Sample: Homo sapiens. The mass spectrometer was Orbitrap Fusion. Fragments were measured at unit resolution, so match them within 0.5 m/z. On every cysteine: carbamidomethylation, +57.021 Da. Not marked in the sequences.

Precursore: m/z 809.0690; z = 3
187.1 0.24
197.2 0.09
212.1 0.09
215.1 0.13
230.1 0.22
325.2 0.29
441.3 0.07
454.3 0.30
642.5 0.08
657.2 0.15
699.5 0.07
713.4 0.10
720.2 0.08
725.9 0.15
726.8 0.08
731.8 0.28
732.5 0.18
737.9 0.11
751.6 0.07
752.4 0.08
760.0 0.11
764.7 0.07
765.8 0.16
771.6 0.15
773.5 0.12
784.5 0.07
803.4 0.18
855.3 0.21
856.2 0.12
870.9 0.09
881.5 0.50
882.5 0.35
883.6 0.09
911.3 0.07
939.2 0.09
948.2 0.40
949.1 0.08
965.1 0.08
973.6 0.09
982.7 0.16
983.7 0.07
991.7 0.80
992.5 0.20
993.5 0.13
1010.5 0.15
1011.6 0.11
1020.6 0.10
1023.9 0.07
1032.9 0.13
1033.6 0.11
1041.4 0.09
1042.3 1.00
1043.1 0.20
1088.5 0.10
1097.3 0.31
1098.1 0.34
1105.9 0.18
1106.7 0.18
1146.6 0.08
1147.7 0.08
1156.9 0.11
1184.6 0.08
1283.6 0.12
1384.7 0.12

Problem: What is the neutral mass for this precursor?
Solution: From (m/z − 1.00728) × 3 we get 2424.185 Da.

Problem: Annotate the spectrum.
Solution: 1042.3 = y20++ | 991.7 = y19++ | 881.5 = y9 | 948.2 = y18++ | 882.5 = y9 M+1 | 1097.3 = y21-H2O++ | 454.3 = y4 | 325.2 = y3 or b3-H2O | 187.1 = a2 | 855.3 = y16++ | 803.4 = b8 | 982.7 = y19-H2O++ | 1010.5 = y10 | 771.6 = y22+++ | 215.1 = b2 | 1384.7 = y13 | 1283.6 = y12 | 1011.6 = y10 M+1 | 737.9 = y21+++ | 1156.9 = y22++ | 713.4 = y7 | 197.2 = b2-H2O | 1041.4 = b10 | 720.2 = b21+++ | 1147.7 = y22-H2O++ | 1146.6 = y11 | 642.5 = y12++ | 752.4 = y14-H2O++ | 784.5 = y8 | 441.3 = y9++

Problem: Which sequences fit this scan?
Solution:
1. LTQTSGQSTHTHK(+8)EPASGDEGIK(+8) (high, 99%)

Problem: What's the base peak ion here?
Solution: The annotation at m/z 1042.3 is y20++, which stands for the last 20 residues (TSGQSTHTHKEPASGDEGIK), charge 2+.

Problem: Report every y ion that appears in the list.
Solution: y4, y7, y8, y9, y10, y11, y12, y13, y16, y18, y19, y20, y21 and y22.